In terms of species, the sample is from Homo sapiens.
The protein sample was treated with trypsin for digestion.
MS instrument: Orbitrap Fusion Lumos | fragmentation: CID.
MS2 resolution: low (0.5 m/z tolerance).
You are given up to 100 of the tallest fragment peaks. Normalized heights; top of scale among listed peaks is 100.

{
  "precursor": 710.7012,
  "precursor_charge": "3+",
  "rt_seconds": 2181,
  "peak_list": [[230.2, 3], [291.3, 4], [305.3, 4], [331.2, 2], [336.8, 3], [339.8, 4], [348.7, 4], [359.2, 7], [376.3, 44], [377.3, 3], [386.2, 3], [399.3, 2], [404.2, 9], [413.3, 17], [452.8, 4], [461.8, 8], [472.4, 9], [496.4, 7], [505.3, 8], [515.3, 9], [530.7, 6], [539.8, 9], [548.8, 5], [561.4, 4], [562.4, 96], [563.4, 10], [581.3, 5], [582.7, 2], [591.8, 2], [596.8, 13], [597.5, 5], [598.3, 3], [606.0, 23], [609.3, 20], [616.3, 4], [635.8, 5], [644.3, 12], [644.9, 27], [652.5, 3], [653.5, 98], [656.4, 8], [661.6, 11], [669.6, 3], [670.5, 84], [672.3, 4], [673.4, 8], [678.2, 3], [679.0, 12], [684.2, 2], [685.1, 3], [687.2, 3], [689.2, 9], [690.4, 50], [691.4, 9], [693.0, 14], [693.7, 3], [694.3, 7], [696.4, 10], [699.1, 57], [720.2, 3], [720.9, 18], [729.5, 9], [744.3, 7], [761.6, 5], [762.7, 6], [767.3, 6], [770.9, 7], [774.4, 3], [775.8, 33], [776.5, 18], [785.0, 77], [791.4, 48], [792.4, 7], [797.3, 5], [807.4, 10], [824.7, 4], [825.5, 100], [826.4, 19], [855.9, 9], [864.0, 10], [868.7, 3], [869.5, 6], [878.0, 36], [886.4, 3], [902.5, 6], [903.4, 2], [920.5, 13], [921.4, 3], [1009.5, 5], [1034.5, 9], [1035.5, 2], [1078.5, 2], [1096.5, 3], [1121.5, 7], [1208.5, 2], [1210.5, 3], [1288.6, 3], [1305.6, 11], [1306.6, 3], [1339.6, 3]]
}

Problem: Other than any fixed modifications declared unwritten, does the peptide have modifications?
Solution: Yes. Modification list: a TMT 6/10/11-plex tag on the N-terminus and a TMT 6/10/11-plex tag on K14.

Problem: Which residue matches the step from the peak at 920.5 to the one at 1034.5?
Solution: Between the peaks lies a gap of 114.0, matching asparagine (N), for which the residue mass is 114.0.

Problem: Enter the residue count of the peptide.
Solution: It contains 14 residues.

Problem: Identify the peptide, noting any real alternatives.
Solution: {"[+229.1629]-ELHSEPSSNETQWK[+229.1629]": "confident, 99%"}

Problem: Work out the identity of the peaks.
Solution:
331.2: a1+
376.3: y1+
377.3: y1+ isotope
413.3: b5++
472.4: b2+
505.3: b7++
539.8: b8-H2O++
548.8: b8++
561.4: y7++
562.4: y2+
563.4: y2+ isotope
581.3: a3+
606.0: b9++
609.3: b3+
644.3: y9-H2O++
653.5: y9++
661.6: b10-H2O++
670.5: b10++
673.4: y3-NH3+
690.4: y3+
691.4: y3+ isotope
696.4: b4+
720.9: b11++
774.4: y4-NH3+
775.8: b12-H2O++
785.0: b12++
791.4: y4+
792.4: y4+ isotope
807.4: b5-H2O+
825.5: b5+
826.4: b5+ isotope
878.0: b13++
886.4: y13++
902.5: y5-H2O+
920.5: y5+
921.4: y5+ isotope
1009.5: b7+
1034.5: y6+
1035.5: y6+ isotope
1078.5: b8-H2O+
1096.5: b8+
1121.5: y7+
1208.5: y8+
1210.5: b9+
1305.6: y9+
1306.6: y9+ isotope
1339.6: b10+

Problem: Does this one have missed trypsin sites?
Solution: Zero missed sites.

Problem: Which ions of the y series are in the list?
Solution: y1, y2, y3, y4, y5, y6, y7, y8, y9 and y13.

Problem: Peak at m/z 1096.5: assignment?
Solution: At m/z 1096.5 the ion is b8+, which denotes the first 8 residues (ELHSEPSS), charge 1+.

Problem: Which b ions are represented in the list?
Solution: b2, b3, b4, b5, b7, b8, b9, b10, b11, b12 and b13.